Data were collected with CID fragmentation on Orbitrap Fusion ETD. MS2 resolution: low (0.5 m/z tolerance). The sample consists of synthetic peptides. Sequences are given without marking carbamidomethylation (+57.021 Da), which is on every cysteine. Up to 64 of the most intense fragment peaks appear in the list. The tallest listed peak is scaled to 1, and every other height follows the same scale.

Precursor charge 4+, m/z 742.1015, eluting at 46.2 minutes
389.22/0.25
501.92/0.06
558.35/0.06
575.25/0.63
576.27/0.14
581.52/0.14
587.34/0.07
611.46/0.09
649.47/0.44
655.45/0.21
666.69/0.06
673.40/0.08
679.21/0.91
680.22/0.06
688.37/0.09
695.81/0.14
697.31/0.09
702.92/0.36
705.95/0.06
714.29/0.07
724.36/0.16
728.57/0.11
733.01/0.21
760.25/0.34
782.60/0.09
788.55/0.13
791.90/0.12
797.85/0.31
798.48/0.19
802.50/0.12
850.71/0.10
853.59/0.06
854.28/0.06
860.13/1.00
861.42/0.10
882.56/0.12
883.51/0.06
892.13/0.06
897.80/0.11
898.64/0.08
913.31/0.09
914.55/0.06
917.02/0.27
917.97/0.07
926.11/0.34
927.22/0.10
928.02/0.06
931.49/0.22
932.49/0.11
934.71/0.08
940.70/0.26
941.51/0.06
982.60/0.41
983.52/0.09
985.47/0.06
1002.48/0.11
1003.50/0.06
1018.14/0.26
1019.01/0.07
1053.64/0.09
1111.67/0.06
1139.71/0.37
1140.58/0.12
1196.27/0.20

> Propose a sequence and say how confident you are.
1) GGSQEHGLCAHLWGLCSLAADGIWNQK (near certain)

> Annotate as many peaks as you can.
389.22 → y3
575.25 → y4
688.37 → y5
931.49 → y8
1002.48 → y9
501.92 → y9++
860.13 → y15++
802.50 → b15++
882.56 → b16++
926.11 → b17++
982.60 → b18++
655.45 → b18+++
1018.14 → b19++
679.21 → b19+++
1053.64 → b20++
702.92 → b20+++
1139.71 → b22++
760.25 → b22+++
1196.27 → b23++
797.85 → b23+++
940.70 → b26+++
576.27 → y4 isotope
932.49 → y8 isotope
1003.50 → y9 isotope

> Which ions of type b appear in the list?
b15, b16, b17, b18, b19, b20, b22, b23 and b26.